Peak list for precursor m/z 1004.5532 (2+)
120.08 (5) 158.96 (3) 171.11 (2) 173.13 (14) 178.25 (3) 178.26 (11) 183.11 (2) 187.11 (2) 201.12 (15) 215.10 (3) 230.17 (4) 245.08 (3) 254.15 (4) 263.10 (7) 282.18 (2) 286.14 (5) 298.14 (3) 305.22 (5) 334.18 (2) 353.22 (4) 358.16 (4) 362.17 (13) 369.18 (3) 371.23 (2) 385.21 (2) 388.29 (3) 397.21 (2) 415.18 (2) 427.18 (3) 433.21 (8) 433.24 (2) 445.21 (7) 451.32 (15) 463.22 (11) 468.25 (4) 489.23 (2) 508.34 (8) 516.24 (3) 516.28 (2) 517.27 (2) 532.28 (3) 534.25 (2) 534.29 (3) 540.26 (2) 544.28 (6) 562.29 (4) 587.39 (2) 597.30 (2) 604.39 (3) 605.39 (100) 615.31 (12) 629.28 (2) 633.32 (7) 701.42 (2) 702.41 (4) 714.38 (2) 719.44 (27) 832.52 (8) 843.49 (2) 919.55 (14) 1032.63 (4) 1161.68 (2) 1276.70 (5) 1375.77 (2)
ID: TVFDVAVDELSLNPGK(+304.21)
Estimated confidence: very strong
Modifications: a TMTpro tag on K16
Chemical formula: C84[13C]7H147N19[15N]2O29
Precursor mass error: +3.5 ppm
Bond coverage: 13 of 15
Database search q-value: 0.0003
From protein: Hexokinase-2 (Hk2, O08528)
Species: Mus musculus
Measured neutral mass: 2007.092 Da
Residues whose order the peaks leave open: T1-V2, F3-D4
Matched peaks: [(605.39, "y3"), (719.44, "y4"), (201.12, "b2"), (451.32, "y1"), (919.55, "y6"), (173.13, "a2"), (362.17, "int. VFD"), (615.31, "b6-H2O"), (463.22, "b4"), (832.52, "y5"), (508.34, "y2"), (433.21, "int. FDVA"), (445.21, "b4-H2O"), (633.32, "b6"), (263.10, "int. FD"), (544.28, "b5-H2O"), (120.08, "immonium F"), (305.22, "tag ion"), (1276.70, "y9"), (286.14, "int. DVA"), (1032.63, "y7"), (702.41, "y4-NH3"), (358.16, "int. DEL"), (562.29, "b5"), (215.10, "int. DV"), (534.29, "a5"), (245.08, "int. DE"), (587.39, "y3-H2O"), (187.11, "int. DV-CO"), (385.21, "int. DVAV"), (1375.77, "y10"), (1161.68, "y8"), (714.38, "b7-H2O"), (171.11, "int. VA"), (701.42, "y4-H2O"), (415.18, "int. AVDE"), (183.11, "b2-H2O")]

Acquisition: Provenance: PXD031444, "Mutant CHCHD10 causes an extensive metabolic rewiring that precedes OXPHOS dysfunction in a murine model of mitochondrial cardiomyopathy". The sample under study is from Mus musculus. Recorded for this sample: material: heart. The digest was prepared with trypsin. Instrument: Orbitrap Fusion Lumos, HCD.